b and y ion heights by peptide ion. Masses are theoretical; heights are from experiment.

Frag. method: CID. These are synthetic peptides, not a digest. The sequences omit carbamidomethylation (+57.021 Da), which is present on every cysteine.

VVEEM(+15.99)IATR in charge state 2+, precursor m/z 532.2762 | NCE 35
175.119 7 y1
199.144 25 b2
276.167 27 y2
304.165 1 y5^2+
328.187 6 b3
347.204 29 y3
433.208 22 y7^2+
457.229 5 b4
460.288 14 y4
482.742 18 y8^2+
604.265 5 b5
607.323 13 y5
717.349 9 b6
736.366 27 y6
788.386 14 b7
865.408 100 y7
889.434 4 b8
964.477 3 y8

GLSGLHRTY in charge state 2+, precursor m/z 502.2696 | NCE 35
171.113 5 b2
182.081 21 y1
258.145 6 b3
283.129 11 y2
288.648 4 y4^2+
315.166 5 b4
345.190 3 y5^2+
361.209 8 b7^2+
373.701 15 y6^2+
411.733 62 b8^2+
417.217 100 y7^2+
428.250 12 b5
439.230 26 y3
473.759 4 y8^2+
565.309 16 b6
576.289 62 y4
689.373 9 y5
721.410 13 b7
746.394 18 y6
822.458 18 b8
833.426 21 y7

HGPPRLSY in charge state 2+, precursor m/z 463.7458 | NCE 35
182.081 21 y1
195.088 54 b2
269.113 4 y2
273.151 3 b5^2+
329.693 2 b6^2+
366.706 12 y6^2+
373.209 18 b7^2+
382.197 27 y3
389.193 1 b4
395.216 5 y7^2+
538.298 2 y4
545.294 1 b5
635.351 9 y5
658.378 2 b6
732.404 100 y6
745.410 34 b7
789.425 71 y7

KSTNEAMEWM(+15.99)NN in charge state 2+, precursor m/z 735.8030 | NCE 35
247.104 9 y2
394.139 30 y3
431.225 4 b4
446.197 2 b8^2+
539.237 9 b9^2+
560.267 23 b5
580.218 64 y4
612.755 43 b10^2+
631.305 38 b6
669.776 53 b11^2+
709.261 53 y5
762.345 92 b7
840.302 32 y6
891.388 100 b8
911.339 23 y7
1040.381 9 y8
1077.467 77 b9
1154.424 4 y9
1224.502 34 b10
1255.472 4 y10
1338.545 2 b11
1342.504 6 y11

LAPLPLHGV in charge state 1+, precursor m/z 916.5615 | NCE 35
312.167 13 y3
395.265 1 b4
492.318 1 b5
522.303 67 y5
605.402 5 b6
635.388 2 y6
732.440 100 y7
742.461 37 b7
799.482 13 b8
803.477 3 y8

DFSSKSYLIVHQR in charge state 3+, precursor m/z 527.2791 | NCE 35
175.119 6 y1
220.622 11 y3^2+
263.103 9 b2
270.156 13 y4^2+
303.178 16 y2
326.650 9 b6^2+
350.135 4 b3
383.240 5 y6^2+
408.182 2 b7^2+
440.236 87 y3
464.724 7 b8^2+
508.288 19 y8^2+
521.266 19 b9^2+
539.305 58 y4
565.262 2 b5
570.800 2 b10^2+
572.335 5 y9^2+
615.851 19 y10^2+
639.330 8 b11^2+
652.294 26 b6
659.367 100 y11^2+
703.359 5 b12^2+
732.902 1 y12^2+
765.473 4 y6
815.357 9 b7
928.441 26 b8
1015.568 3 y8
1041.525 14 b9
1140.594 4 b10

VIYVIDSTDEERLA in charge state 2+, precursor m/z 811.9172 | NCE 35
359.240 8 y3
376.223 9 b3
475.292 15 b4
488.283 5 y4
518.233 1 y9^2+
574.775 1 y10^2+
588.376 12 b5
617.325 4 y5
703.403 11 b6
705.841 10 y12^2+
710.851 100 b12^2+
732.352 12 y6
762.383 4 y13^2+
767.393 61 b13^2+
790.435 6 b7
833.400 10 y7
891.482 3 b8
920.432 15 y8
1006.509 3 b9
1035.459 30 y9
1135.552 5 b10
1148.543 19 y10
1247.611 7 y11
1264.594 6 b11
1410.675 5 y12
1420.695 14 b12